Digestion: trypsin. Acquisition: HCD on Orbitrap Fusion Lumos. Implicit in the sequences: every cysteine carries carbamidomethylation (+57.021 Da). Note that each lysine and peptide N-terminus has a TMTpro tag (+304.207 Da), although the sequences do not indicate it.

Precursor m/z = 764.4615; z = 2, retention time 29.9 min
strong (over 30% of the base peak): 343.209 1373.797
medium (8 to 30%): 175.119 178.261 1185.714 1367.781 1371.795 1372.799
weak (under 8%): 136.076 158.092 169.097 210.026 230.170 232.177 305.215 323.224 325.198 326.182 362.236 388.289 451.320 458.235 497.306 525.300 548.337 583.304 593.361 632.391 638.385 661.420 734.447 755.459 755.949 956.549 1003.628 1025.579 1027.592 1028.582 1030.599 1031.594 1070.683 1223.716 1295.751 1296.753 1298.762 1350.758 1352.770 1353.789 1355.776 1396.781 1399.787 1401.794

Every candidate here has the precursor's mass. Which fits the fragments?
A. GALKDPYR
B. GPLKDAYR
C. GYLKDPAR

Candidate C. Count of matched b and y ions: 4 for A, 4 for B and 11 for C.

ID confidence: very high, 99%
Fragment annotation:
| m/z | ion |
|---|---|
| 175.119 | y1+ |
| 343.209 | y3+ |
| 458.235 | y4+ |
| 1003.628 | y6+ |
| 362.236 | b1+ |
| 525.300 | b2+ |
| 638.385 | b3+ |
| 1070.683 | b4+ |
| 1185.714 | b5+ |
| 593.361 | b5++ |
| 1353.789 | b7+ |
| 158.092 | y1-NH3+ |
| 325.198 | y3-H2O+ |
| 326.182 | y3-NH3+ |
| 497.306 | a2+ |
| 755.459 | prec-H2O++ |
| 755.949 | prec-NH3++ |
| 169.097 | internal PA |
| 548.337 | internal KD |
| 661.420 | internal LKD |
| 136.076 | immonium Y |
| 305.215 | whole tag |